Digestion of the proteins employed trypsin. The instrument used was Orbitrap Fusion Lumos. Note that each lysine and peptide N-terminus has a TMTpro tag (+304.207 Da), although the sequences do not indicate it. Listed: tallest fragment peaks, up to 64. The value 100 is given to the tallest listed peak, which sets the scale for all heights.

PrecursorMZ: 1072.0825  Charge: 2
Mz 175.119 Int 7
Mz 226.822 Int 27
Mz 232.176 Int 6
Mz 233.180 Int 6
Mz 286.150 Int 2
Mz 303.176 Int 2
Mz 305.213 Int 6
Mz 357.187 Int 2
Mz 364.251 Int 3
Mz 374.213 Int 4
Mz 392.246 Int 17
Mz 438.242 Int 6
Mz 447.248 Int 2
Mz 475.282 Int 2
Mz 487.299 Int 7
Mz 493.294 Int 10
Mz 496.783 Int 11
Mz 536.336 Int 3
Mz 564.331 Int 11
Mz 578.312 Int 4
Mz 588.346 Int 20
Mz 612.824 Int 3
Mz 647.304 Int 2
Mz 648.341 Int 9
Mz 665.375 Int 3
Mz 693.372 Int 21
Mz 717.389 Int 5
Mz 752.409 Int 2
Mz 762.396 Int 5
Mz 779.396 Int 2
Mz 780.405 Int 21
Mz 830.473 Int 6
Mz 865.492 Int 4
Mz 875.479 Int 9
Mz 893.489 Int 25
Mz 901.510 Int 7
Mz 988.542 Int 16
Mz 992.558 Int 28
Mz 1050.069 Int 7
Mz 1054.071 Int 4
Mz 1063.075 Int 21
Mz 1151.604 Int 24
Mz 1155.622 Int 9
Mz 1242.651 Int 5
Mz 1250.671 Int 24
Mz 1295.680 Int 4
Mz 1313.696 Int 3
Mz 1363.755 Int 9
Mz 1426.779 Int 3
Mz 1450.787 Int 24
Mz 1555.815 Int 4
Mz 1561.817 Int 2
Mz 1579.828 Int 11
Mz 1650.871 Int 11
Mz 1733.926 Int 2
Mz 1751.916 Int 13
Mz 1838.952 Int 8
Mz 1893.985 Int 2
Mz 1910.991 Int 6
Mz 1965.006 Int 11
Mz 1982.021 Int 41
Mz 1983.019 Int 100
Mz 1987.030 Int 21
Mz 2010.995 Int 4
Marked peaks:
| m/z | ion |
|---|---|
| 175.12 | y_1+ +R |
| 303.18 | y_2+ +Q |
| 374.21 | y_3+ +A |
| 487.30 | y_4+ +L |
| 588.35 | y_5+ +T |
| 717.39 | y_6+ +E |
| 830.47 | y_7+ +L |
| 901.51 | y_8+ +A |
| 988.54 | y_9+ +S |
| 1151.60 | y_10+ +Y |
| 1250.67 | y_11+ +V |
| 1363.76 | y_12+ +I |
| 1450.79 | y_13+ +S |
| 1579.83 | y_14+ +E |
| 1650.87 | y_15+ +A |
| 1751.92 | y_16+ +T |
| 392.25 | b_1+ +S |
| 493.29 | b_2+ +T |
| 564.33 | b_3+ +A |
| 693.37 | b_4+ +E |
| 780.41 | b_5+ +S |
| 893.49 | b_6+ +I |
| 992.56 | b_7+ +V |
| 1155.62 | b_8+ +Y |
| 1242.65 | b_9+ +S |
| 1313.70 | b_10+ +A |
| 1426.78 | b_11+ +L |
| 1555.82 | b_12+ +E |
| 286.15 | y_2-NH3+ |
| 357.19 | y_3-NH3+ |
| 1561.82 | y_14-H2O+ |
| 475.28 | b_2-H2O+ |
| 762.40 | b_5-H2O+ |
| 875.48 | b_6-H2O+ |
| 1295.68 | b_10-H2O+ |
| 364.25 | a_1+ |
| 536.34 | a_3+ |
| 665.38 | a_4+ |
| 752.41 | a_5+ |
| 865.49 | a_6+ |
| 1063.08 | precursor-H2O++ |
| 305.21 | whole tag |
Best hit: STAESIVYSALETLAQR, 99%
Theoretical neutral mass: 2142.1493 Da; Share of listed intensity explained: 59%; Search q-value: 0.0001; Stretches of unproven order: none